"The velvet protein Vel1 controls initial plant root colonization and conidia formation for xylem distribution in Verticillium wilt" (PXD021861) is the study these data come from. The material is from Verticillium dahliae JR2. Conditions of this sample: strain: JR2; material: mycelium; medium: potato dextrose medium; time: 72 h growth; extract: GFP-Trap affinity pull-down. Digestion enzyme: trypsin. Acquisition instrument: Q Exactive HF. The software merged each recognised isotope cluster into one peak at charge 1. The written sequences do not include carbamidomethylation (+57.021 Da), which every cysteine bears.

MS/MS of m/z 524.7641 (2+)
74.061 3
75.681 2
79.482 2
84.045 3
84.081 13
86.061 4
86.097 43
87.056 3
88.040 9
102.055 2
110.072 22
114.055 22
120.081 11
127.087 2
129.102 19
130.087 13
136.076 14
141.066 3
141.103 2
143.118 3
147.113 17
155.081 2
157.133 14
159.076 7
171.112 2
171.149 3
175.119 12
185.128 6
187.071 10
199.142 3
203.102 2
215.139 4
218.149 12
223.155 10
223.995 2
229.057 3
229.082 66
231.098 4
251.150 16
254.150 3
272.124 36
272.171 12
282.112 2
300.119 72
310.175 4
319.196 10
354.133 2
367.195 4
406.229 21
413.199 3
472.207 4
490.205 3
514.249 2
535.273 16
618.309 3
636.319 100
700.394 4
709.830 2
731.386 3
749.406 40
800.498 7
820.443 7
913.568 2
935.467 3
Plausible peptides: {"[Acetyl]-ADAITESTAK": "99%"}
Elemental formula: C43H73N11O19
Monoisotopic mass: 1047.5084 Da
Matched intensity: 78%
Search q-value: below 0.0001
Precursor neutral mass: 1047.514 Da
Stretches of unproven order: none
Peak labels: y1 147.11, y2 218.15, y3 319.20, y4 406.23, y5 535.27, y6 636.32, y7 749.41, y8 820.44, y9 935.47, b1 114.06, b2 229.08, b3 300.12, b4 413.20, b5 514.25, y1-H2O 129.10, y1-NH3 130.09, y6-H2O 618.31, y7-H2O 731.39, b3-H2O 282.11, a1 86.06, a3 272.12, internal AI-CO 157.13, internal DA-CO 159.08, internal AI 185.13, internal DA 187.07, internal TE-CO 203.10, internal IT 215.14, internal TE 231.10, imm T 74.06, imm E-H2O 84.05, imm K-NH3 84.08, imm L/I 86.10, imm D 88.04, imm E 102.06